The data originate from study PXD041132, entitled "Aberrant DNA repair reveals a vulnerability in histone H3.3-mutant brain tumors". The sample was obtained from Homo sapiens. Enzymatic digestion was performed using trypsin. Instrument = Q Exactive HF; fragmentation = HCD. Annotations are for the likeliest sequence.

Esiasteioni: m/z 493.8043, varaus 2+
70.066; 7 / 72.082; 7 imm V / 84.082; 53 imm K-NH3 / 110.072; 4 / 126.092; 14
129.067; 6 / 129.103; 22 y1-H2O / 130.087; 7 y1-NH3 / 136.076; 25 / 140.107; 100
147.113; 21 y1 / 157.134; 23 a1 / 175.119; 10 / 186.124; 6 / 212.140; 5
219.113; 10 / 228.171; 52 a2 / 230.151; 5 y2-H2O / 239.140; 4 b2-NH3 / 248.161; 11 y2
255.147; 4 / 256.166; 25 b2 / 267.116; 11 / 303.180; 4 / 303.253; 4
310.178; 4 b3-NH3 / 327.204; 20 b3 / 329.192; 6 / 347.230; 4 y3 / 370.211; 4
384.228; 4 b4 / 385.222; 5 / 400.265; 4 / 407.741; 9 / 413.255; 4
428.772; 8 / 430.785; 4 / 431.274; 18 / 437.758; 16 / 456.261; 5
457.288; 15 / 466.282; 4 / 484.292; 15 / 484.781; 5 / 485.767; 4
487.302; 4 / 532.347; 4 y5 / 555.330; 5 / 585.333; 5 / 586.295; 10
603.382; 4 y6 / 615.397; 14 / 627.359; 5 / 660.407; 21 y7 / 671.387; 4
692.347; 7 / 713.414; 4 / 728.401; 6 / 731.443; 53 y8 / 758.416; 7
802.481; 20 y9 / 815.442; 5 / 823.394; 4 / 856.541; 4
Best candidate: K(prop)AAGAGKVTK
Assignment confidence: probable
Mods: propionylation on K1 | Chemical formula: C43H79N13O13 | Monoisotopic mass: 985.5920 Da | Precursor error: +2.0 ppm | Intensity explained: 47% | Bond coverage: 8 of 9 | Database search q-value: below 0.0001 | Precursor neutral mass: 985.594 Da